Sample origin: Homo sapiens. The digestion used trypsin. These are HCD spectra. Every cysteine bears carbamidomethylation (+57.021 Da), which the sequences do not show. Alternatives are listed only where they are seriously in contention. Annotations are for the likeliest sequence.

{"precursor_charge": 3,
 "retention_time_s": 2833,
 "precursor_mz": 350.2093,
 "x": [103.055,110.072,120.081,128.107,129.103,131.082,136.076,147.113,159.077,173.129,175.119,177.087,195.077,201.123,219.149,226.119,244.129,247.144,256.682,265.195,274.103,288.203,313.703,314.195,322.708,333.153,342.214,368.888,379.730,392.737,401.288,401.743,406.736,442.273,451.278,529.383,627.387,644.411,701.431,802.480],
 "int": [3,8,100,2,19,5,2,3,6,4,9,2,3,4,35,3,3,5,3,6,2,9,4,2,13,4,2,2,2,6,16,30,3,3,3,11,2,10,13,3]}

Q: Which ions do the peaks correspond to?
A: 120.08 Imm-F; 131.08 internal TG-CO; 159.08 internal TG; 173.13 internal VT-CO; 175.12 y1; 201.12 internal VT; 219.15 a2; 244.13 internal N[+0.9840]K; 247.14 b2; 256.68 y4-NH3^2+; 265.20 y4^2+; 274.10 internal TGN[+0.9840]; 288.20 y2; 314.20 y5-NH3^2+; 322.71 y5^2+; 392.74 y7-H2O^2+; 401.29 y3; 401.74 y7^2+; 442.27 y8-H2O^2+; 451.28 y8^2+; 529.38 y4; 627.39 y5-NH3; 644.41 y5; 701.43 y6; 802.48 y7

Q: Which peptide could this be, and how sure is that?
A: FVTGN[+0.9840]KILR
Confidence: 0.99